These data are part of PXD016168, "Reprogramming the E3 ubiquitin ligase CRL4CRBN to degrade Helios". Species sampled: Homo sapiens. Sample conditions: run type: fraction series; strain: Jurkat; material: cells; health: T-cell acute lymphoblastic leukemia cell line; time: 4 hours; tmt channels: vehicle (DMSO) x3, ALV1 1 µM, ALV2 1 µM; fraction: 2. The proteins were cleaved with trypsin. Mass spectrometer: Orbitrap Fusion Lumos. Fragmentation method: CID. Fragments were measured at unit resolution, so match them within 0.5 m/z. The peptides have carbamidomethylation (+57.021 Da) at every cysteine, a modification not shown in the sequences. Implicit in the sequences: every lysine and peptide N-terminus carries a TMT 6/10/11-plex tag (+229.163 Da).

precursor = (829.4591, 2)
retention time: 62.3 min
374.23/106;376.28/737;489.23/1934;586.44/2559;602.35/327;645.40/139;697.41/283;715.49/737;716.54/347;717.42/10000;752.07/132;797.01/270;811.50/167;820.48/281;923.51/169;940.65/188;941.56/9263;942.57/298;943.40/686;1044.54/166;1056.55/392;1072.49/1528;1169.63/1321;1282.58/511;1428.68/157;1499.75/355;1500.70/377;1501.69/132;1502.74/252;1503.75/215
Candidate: GSDLDPEEPIK
Reliability: confident
Could also be: none
Modifications: only the fixed ones
Error: +3.6 ppm
Explained intensity: 93%
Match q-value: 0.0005
From protein: SKA complex subunit 1 (SKA1, Q96BD8)
Measured neutral mass: 1656.904 Da
Order not shown by the fragments: G1-S2, P6-E7, P9-I10
Peak assignments: b2 = 374.23 | y1 = 376.28 | b3 = 489.23 | y3 = 586.44 | b4 = 602.35 | y4-H2O = 697.41 | y4 = 715.49 | y4 M+1 = 716.54 | b5 = 717.42 | p-H2O²⁺ = 820.48 | y6-H2O = 923.51 | y6 = 941.56 | y6 M+1 = 942.57 | b7 = 943.40 | y7 = 1056.55 | b8 = 1072.49 | y8 = 1169.63 | b10 = 1282.58